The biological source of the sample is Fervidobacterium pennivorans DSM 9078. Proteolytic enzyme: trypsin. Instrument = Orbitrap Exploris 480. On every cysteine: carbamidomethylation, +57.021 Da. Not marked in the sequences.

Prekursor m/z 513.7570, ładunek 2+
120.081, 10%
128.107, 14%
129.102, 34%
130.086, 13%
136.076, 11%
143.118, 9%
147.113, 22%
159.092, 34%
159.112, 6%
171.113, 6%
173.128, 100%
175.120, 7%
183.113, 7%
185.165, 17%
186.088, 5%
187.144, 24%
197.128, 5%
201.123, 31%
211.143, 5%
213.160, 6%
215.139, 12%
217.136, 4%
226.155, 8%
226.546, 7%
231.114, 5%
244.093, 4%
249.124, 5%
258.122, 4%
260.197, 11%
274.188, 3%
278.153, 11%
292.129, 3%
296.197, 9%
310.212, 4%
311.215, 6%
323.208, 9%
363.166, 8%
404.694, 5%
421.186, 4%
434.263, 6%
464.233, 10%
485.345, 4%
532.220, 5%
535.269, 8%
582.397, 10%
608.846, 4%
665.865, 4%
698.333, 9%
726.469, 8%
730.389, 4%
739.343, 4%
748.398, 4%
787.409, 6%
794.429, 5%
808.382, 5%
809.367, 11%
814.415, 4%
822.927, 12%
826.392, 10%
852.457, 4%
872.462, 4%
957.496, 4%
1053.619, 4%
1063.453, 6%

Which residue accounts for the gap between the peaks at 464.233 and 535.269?
It works out to 71.036, which fits alanine (A) (residue mass 71.037).

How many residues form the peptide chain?
8 residues in total.

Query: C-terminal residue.
K (lysine).

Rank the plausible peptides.
1. SIQYAWMK (confidence 0.99)

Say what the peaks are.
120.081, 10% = ?
128.107, 14% = ?
129.102, 34% = y1-H2O
130.086, 13% = y1-NH3
136.076, 11% = immonium Y
143.118, 9% = ?
147.113, 22% = y1
159.092, 34% = immonium W
159.112, 6% = ?
171.113, 6% = ?
173.128, 100% = a2
175.120, 7% = ?
183.113, 7% = b2-H2O
185.165, 17% = ?
186.088, 5% = ?
187.144, 24% = ?
197.128, 5% = ?
201.123, 31% = b2
211.143, 5% = ?
213.160, 6% = ?
215.139, 12% = ?
217.136, 4% = ?
226.155, 8% = ?
226.546, 7% = ?
231.114, 5% = ?
244.093, 4% = ?
249.124, 5% = ?
258.122, 4% = internal AW
260.197, 11% = ?
274.188, 3% = ?
278.153, 11% = y2
292.129, 3% = internal QY
296.197, 9% = ?
310.212, 4% = ?
311.215, 6% = ?
323.208, 9% = ?
363.166, 8% = internal QYA
404.694, 5% = ?
421.186, 4% = internal YAW
434.263, 6% = ?
464.233, 10% = y3
485.345, 4% = ?
532.220, 5% = ?
535.269, 8% = y4
582.397, 10% = ?
608.846, 4% = ?
665.865, 4% = ?
698.333, 9% = y5
726.469, 8% = ?
730.389, 4% = ?
739.343, 4% = ?
748.398, 4% = ?
787.409, 6% = ?
794.429, 5% = ?
808.382, 5% = ?
809.367, 11% = y6-NH3
814.415, 4% = ?
822.927, 12% = ?
826.392, 10% = y6
852.457, 4% = ?
872.462, 4% = ?
957.496, 4% = ?
1053.619, 4% = ?
1063.453, 6% = ?

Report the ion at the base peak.
m/z 173.128: a2, the first 2 residues (SI), charge 1+, minus CO.

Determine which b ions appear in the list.
b2.

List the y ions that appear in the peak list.
y1, y2, y3, y4, y5 and y6.

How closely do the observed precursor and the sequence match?
A theoretical m/z of 513.7575 puts the error at -1.0 ppm.